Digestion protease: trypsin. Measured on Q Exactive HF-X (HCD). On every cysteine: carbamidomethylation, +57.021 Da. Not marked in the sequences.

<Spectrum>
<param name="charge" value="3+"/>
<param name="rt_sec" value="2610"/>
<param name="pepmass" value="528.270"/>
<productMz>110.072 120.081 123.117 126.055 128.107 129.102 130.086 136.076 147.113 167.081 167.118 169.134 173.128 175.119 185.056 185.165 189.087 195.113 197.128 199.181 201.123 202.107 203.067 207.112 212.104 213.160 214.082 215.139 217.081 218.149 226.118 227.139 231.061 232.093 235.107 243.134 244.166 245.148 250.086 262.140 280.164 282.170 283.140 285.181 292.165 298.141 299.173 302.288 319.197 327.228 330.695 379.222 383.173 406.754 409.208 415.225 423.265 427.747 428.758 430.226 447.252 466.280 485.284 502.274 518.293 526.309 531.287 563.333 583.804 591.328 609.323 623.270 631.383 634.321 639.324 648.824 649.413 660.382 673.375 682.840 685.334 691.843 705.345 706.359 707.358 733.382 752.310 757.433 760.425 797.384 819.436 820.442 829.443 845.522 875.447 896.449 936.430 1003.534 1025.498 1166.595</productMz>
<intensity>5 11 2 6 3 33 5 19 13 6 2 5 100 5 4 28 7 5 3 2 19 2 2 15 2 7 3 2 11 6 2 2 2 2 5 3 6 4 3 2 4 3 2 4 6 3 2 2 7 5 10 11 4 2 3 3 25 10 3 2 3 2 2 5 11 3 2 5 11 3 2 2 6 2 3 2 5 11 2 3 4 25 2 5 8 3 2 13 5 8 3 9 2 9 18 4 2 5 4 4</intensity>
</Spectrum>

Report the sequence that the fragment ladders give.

Precursor (3+) at m/z 528.270: neutral mass 1581.788 Da.

We read the y series from the C-terminus, starting from water plus a proton (19.018):
y1 147.113: +128.095 = K
y2 218.149: +71.036 = A
y3 319.197: +101.048 = T
y4 447.252: +128.055 = Q
y5 518.293: +71.041 = A
y6 631.383: +113.090 = L/I
y7 760.425: +129.042 = E
y8 875.447: +115.022 = D
y9 1003.534: +128.087 = K
y10 1166.595: +163.061 = Y
Delta mass, final y ion to intact peptide (MH+): 416.20 = a gap, not read here

What the steps support is <416.20>YKDELAQTAK; they leave the rest open. Mass does not tell L from I, so L stands for either.

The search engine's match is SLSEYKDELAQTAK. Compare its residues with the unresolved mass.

416.20: SLSE, 416.191 by calculation
Whole peptide: calculated 1581.789 Da, measured 1581.788.

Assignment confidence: secure, 99%
Explained peaks:
173.13 → a2
129.10 → y1-H2O
691.84 → y12 2+
201.12 → b2
136.08 → imm Y
875.45 → y8
147.11 → y1
518.29 → y5
583.80 → y10 2+
319.20 → y3
631.38 → y6
218.15 → y2
1003.53 → y9
130.09 → y1-NH3
502.27 → y9 2+
760.43 → y7
1166.60 → y10
639.32 → y11-H2O 2+
682.84 → y12-H2O 2+
447.25 → y4
430.23 → y4-NH3